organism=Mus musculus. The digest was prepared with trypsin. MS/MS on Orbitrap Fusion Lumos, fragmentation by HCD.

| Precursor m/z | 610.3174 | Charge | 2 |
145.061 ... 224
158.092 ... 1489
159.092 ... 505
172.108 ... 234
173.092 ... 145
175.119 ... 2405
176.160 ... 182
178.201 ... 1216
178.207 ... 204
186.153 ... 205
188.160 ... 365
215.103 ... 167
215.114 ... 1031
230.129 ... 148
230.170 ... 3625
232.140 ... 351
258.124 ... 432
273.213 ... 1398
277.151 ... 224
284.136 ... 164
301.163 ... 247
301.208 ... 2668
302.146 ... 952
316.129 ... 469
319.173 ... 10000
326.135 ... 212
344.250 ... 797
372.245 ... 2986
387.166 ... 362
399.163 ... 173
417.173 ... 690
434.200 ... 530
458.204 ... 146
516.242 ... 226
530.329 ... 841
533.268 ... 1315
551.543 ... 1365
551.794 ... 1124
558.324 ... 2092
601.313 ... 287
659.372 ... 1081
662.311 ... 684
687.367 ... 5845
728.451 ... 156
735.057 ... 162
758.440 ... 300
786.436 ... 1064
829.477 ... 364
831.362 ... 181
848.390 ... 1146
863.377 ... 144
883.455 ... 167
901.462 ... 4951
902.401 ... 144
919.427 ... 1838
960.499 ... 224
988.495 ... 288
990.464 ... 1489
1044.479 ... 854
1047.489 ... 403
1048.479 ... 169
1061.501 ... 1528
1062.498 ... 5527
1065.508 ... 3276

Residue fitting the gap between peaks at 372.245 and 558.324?
For a gap of 186.079, the match is tryptophan (W), with residue mass 186.079.

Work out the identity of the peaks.
internal-SG 145.061, y1-NH3 158.092, imm(W) 159.092, y1 175.119, internal-VD 215.103, y2-NH3 215.114, internal-AW-CO 230.129, intact tag 230.170, y2 232.140, internal-AW 258.124, a1 273.213, y3-H2O 301.163, b1 301.208, y3-NH3 302.146, internal-WE 316.129, y3 319.173, a2 344.250, b2 372.245, internal-AWE 387.166, y4-NH3 417.173, y4 434.200, y5-NH3 516.242, a3 530.329, y5 533.268, b3 558.324, precursor-H2O++ 601.313, a4 659.372, y6 662.311, b4 687.367, a5 758.440, b5 786.436, y7-NH3 831.362, y7 848.390, b6-H2O 883.455, b6 901.462, y8-NH3 902.401, y8 919.427, a7 960.499, b7 988.495

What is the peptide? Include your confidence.
[+229.1629]-AAWEVDSGR
Assignment confidence: 99%

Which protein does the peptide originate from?
Medium-chain specific acyl-CoA dehydrogenase, mitochondrial (Acadm, P45952), residues 340 to 348.

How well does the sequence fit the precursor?
The expected m/z is 610.3171, making the error +0.5 ppm.

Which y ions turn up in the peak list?
y1, y2, y3, y4, y5, y6, y7 and y8.